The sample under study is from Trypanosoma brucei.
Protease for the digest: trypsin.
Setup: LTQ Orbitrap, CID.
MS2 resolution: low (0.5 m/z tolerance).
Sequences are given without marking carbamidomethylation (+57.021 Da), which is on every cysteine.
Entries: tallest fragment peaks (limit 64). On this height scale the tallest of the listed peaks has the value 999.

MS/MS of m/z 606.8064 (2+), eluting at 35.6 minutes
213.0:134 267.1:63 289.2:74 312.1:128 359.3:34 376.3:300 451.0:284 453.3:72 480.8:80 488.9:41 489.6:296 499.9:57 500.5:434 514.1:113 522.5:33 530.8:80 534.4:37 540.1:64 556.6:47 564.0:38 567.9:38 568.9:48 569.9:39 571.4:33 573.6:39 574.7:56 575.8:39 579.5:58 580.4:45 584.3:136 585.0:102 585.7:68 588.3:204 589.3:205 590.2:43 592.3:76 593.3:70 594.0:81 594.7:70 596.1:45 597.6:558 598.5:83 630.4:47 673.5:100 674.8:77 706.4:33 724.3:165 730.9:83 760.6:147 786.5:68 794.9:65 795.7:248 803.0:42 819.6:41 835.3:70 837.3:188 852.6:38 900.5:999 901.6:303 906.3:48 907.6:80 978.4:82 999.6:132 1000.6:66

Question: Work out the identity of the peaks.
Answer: 289.2 y_2 +NR, 376.3 y_3 +S, 673.5 y_6 +ALL, 760.6 y_7 +S, 907.6 y_8 +M[Oxidation], 978.4 y_9 +A, 453.3 b_4, 724.3 b_7 +SAL, 837.3 b_8 +L, 359.3 y_3-17, 706.4 b_7-18, 819.6 b_8-18, 489.6 y_4 or y_9^2, 597.6 precursor-18^2

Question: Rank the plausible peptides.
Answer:
- YAAM[Oxidation]SALLSNR (almost certain)

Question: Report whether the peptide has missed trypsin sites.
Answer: The peptide contains none.

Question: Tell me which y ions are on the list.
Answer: y2, y3, y6, y7, y8 and y9.

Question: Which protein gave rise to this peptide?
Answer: Retrotransposon hot spot (RHS) protein, putative (3B10.140, D7SGA3), residues 608 to 618 (shared; other genes: 3).